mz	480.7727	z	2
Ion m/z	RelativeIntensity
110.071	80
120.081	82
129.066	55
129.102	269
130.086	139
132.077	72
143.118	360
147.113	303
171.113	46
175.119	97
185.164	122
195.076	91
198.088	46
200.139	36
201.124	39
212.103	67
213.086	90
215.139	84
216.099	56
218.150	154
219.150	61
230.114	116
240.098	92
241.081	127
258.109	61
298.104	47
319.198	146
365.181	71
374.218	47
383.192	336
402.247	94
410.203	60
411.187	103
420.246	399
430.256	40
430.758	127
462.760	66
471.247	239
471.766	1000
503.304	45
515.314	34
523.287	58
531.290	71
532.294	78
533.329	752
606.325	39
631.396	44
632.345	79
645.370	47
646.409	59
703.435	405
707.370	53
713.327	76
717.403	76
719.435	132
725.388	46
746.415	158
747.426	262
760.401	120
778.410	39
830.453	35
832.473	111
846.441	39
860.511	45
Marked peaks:
129.102	y1-H2O
130.086	y1-NH3
143.118	GI-CO internal
147.113	y1
171.113	GI internal
200.139	y2-H2O
201.124	y2-NH3
215.139	IT internal
218.150	y2
230.114	a2
240.098	b2-H2O
241.081	b2-NH3
258.109	b2
298.104	b3-NH3
319.198	y3
410.203	b4-H2O
411.187	b4-NH3
420.246	y4
471.766	parent-H2O(2+)
515.314	y5-H2O
523.287	b5-H2O
533.329	y5
646.409	y6
703.435	y7
725.388	b7-H2O
832.473	y8
Proposed sequence: QEGIITTAK
Est. probability: 99%
Modifications: none
Elemental formula: C41H73N11O15
Backbone bonds with an ion: 8 of 8
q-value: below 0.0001
Residues the ladder does not order: none

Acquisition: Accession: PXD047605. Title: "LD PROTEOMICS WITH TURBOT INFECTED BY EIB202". The sample was obtained from Scophthalmus maximus. The protease here was trypsin. Acquisition: HCD on Q Exactive HF.